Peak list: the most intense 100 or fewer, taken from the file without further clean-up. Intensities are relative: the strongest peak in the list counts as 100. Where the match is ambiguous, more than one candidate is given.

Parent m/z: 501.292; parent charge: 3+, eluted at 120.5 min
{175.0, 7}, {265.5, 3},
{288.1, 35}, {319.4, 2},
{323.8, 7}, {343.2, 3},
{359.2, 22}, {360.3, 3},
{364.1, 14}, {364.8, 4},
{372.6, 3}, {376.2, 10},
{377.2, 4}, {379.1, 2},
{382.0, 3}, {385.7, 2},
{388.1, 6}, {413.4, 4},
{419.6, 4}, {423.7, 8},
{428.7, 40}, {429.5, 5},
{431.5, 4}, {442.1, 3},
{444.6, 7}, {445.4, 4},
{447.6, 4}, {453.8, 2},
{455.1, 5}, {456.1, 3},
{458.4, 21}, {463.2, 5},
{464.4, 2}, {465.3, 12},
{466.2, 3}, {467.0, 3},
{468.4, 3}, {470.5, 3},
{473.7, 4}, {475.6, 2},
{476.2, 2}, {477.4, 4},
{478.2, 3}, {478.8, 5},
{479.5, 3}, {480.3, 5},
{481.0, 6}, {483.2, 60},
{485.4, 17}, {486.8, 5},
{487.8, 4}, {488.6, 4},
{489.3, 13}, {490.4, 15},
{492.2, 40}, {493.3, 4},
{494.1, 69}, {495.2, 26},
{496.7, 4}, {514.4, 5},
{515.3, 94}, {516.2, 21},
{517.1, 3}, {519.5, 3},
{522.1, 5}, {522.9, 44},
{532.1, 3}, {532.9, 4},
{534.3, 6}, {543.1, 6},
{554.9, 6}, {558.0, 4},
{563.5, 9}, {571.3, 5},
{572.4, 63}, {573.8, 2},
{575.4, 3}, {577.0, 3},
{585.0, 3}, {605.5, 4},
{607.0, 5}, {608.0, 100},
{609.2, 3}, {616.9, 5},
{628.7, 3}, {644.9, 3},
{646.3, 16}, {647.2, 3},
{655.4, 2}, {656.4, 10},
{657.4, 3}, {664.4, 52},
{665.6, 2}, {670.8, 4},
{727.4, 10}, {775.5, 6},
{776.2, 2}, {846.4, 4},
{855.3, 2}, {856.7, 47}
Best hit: [+229.1629]-EALLAEMGVAIR (confident)
Modifications: a TMT 6/10/11-plex tag on the N-terminus
Molecular formula: C63[13C]4H117N16[15N]O19S
Theoretical neutral mass: 1500.8537 Da
Share of listed intensity explained: 56%
Precursor neutral mass: 1500.854 Da
Order not fixed by the main ion series: E1-L4, V9-A10
Peak identities: 175.0: y1, 288.1: y2, 359.2: y3 or b1, 428.7: b6++, 458.4: y4, 485.4: b7-H2O++, 494.1: b7++, 515.3: y5, 516.2: y5 isotope, 522.9: b8++, 563.5: b9-H2O++ or y11-H2O++, 572.4: y11++ or b9++, 608.0: b10++, 646.3: y6, 647.2: y6 isotope, 656.4: b4, 657.4: b4 isotope, 664.4: b11++, 727.4: b5, 775.5: y7, 846.4: y8

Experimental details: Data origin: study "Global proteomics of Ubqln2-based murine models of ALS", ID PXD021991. Species in the dataset: Homo sapiens and Mus musculus. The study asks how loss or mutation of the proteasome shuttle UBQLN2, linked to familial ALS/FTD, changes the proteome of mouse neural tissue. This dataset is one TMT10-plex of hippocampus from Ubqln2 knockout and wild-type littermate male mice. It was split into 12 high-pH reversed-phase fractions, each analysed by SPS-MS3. Sample details: material: hippocampus; tmt channels: Ubqln2 knockout and wild type littermates mixed; method: TMT10-plex SPS-MS3, Orbitrap Fusion; fraction: 1. The peptides result from digestion with trypsin. Spectra were acquired by CID fragmentation. Fragment masses are of low resolution, good to about 0.5 m/z.